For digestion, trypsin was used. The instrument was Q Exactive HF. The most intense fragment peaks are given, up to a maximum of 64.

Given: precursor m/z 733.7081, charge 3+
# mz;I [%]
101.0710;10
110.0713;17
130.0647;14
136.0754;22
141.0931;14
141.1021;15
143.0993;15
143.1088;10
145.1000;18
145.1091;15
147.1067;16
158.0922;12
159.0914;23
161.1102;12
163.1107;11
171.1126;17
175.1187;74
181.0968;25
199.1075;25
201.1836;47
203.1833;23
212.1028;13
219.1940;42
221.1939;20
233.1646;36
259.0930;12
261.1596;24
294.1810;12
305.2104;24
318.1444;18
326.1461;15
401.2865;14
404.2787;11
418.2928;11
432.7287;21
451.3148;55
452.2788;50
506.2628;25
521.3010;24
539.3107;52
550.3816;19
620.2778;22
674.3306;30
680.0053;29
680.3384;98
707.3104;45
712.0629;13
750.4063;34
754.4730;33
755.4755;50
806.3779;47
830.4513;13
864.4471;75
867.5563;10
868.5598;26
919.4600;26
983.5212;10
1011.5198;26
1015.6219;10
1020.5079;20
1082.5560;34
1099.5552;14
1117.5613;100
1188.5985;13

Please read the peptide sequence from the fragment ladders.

The precursor at m/z 733.7081, charge 3+, has a neutral mass of 2198.102 Da.

Reading from the C-terminal end, the y series starts at water plus a proton (19.018):
y1 175.1187: +156.1009 = R
y 620.2778: +445.1591 = a gap (residues unknown)
y 707.3104: +87.0326 = S
y 806.3779: +99.0675 = V
y 919.4600: +113.0821 = L/I
y 1020.5079: +101.0479 = T
y 1117.5613: +97.0534 = P
y 1188.5985: +71.0372 = A
Final y -> MH+: 1010.51 = a gap (residues unknown)

b ladder as read from the N-terminus, with a proton (1.007) as the base:
b1 452.2788: +451.2715 = F with the terminal +304.21
b2 539.3107: +87.0319 = S
b4 750.4063: +211.0956 = a gap consistent with N + P
b5 864.4471: +114.0408 = N
b6 1011.5198: +147.0727 = F
b7 1082.5560: +71.0362 = A

So far the sequence reads (+304.21)-FS(211.0956 Da)NFAPTLVS(445.1591 Da)R, with masses in place of the unread parts. Leu and Ile weigh the same, so both are written L.

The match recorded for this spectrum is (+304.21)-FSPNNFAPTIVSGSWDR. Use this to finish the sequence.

The gap of 211.0956 is PN, calculated 211.096.
The gap of 445.1591 is GSWD, calculated 445.160.
The peptide's calculated mass is 2198.106 Da.

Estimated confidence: firm, 99%
Annotated peaks: y1 +R = 175.1187 | y5 = 620.2778 | y6 +S = 707.3104 | y7 +V = 806.3779 | y8 +I = 919.4600 | y9 +T = 1020.5079 | y10 +P = 1117.5613 | y11 +A = 1188.5985 | b1 +(+304.21)-F = 452.2788 | b2 +S = 539.3107 | b4 +PN = 750.4063 | b5 +N = 864.4471 | b6 +F = 1011.5198 | b7 +A = 1082.5560 | y1-NH3 = 158.0922 | y10-H2O = 1099.5552 | b2-H2O = 521.3010 | a6 = 983.5212 | internal PT-CO = 171.1126 | internal PT-H2O = 181.0968 | internal PT = 199.1075 | internal PN = 212.1028 | internal PNN = 326.1461 | immonium W = 159.0914 | intact tag = 305.2104